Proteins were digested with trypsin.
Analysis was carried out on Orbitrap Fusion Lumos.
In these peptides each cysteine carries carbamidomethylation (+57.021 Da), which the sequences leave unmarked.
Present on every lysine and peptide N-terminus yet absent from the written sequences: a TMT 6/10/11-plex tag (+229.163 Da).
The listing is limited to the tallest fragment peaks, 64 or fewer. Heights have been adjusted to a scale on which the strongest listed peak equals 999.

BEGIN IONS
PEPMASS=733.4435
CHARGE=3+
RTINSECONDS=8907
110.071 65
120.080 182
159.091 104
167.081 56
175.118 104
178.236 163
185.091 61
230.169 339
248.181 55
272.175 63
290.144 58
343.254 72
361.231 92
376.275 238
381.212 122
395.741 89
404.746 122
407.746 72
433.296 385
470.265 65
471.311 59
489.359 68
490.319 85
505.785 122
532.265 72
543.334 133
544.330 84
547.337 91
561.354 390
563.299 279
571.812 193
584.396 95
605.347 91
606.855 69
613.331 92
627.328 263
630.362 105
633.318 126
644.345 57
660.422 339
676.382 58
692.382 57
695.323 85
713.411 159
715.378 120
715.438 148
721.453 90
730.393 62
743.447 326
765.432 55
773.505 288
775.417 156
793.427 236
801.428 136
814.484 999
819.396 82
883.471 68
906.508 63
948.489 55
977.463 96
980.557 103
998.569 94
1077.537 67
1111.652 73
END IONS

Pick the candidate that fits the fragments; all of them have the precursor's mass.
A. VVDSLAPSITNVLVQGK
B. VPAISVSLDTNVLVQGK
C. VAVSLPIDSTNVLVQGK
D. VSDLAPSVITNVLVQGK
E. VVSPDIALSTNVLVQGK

A. Compare the matched b and y ions: 12 for A, 7 for B, 7 for C, 8 for D and 7 for E.

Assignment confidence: 99%
What each peak is:
230.169,cleaved tag
376.275,y1
433.296,y2
543.334,b3
544.330,y8 2+
561.354,y3
630.362,b4
660.422,y4
743.447,b5
773.505,y5
814.484,b6
980.557,b8-H2O
998.569,b8
1111.652,b9